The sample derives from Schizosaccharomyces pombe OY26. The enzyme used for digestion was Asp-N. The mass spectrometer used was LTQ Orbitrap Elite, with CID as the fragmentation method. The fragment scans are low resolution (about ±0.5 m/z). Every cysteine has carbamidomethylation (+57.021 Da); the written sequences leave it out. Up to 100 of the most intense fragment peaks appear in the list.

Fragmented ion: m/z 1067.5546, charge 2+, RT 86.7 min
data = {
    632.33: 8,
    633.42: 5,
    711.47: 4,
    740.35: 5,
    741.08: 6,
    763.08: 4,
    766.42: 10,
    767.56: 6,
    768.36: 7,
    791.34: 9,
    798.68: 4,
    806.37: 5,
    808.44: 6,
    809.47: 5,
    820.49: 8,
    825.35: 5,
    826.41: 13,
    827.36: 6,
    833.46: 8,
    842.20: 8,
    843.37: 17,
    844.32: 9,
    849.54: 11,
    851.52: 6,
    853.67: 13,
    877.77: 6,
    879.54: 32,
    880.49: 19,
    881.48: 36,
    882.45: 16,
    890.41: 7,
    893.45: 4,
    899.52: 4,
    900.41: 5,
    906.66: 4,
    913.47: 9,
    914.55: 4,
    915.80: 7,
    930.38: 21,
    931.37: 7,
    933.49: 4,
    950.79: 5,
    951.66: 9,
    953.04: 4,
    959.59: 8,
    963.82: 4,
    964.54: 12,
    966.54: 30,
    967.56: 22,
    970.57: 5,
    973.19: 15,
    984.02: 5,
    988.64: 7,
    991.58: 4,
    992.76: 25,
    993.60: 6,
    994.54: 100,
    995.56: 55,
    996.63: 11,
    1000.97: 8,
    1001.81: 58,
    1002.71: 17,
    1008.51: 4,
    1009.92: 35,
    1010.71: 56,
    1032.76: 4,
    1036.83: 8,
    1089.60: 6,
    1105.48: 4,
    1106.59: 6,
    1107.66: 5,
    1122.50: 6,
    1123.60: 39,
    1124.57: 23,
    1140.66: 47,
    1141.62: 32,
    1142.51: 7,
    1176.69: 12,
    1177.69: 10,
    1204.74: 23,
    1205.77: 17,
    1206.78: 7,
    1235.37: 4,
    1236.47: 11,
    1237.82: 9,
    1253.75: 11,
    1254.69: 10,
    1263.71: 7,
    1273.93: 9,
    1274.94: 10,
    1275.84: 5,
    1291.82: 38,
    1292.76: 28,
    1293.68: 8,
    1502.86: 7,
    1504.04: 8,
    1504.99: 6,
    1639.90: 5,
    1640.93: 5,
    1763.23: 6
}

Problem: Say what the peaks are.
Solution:
632.33	y6
740.35	a7
768.36	b7
825.35	y8-H2O
826.41	y8-NH3
827.36	y8-NH3 isotope
843.37	y8
844.32	y8 isotope
881.48	b8
882.45	b8 isotope
913.47	y9-NH3
914.55	y9-NH3 isotope
930.38	y9
931.37	y9 isotope
959.59	y18++
966.54	a9
973.19	b18++
994.54	b9
995.56	b9 isotope
1001.81	b19++
1009.92	y19++
1122.50	y11-H2O
1140.66	y11
1141.62	y11 isotope
1176.69	a11
1204.74	b11
1205.77	b11 isotope
1253.75	y12
1254.69	y12 isotope
1263.71	a12
1291.82	b12
1292.76	b12 isotope
1502.86	b14
1504.04	b14 isotope
1639.90	b15
1640.93	b15 isotope

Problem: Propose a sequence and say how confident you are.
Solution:
1. DTRPAQVILPLSPNHGTFGN - 99%

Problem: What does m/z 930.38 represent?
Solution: m/z 930.38 is identified as y9, representing the last 9 residues (SPNHGTFGN), charge 1+.

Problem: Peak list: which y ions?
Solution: y6, y8, y9, y11, y12, y18 and y19.